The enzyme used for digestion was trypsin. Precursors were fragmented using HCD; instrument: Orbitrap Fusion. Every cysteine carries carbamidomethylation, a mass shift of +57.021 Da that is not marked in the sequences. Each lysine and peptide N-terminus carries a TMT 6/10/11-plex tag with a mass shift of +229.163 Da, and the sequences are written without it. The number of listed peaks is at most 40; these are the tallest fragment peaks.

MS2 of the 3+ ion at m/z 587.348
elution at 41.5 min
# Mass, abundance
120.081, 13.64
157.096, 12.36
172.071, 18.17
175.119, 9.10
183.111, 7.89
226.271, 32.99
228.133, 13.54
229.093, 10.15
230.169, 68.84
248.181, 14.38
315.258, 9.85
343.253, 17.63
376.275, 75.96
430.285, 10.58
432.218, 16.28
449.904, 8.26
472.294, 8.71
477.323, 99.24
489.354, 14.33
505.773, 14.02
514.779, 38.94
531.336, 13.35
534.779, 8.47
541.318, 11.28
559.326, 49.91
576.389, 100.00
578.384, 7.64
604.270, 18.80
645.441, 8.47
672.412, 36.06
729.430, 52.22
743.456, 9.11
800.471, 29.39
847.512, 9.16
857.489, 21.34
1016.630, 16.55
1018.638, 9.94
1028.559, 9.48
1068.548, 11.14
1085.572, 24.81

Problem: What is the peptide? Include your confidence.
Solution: ISELGAGNGGVVTK
Confidence in the match: almost certain

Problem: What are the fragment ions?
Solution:
376.28 → y1
477.32 → y2
576.39 → y3
343.25 → b1
430.29 → b2
559.33 → b3
672.41 → b4
729.43 → b5
800.47 → b6
857.49 → b7
1028.56 → b9
1085.57 → b10
541.32 → b3-H2O
1068.55 → b10-NH3
315.26 → a1
531.34 → a3
157.10 → internal GV
172.07 → internal GN
229.09 → internal GNG
230.17 → whole tag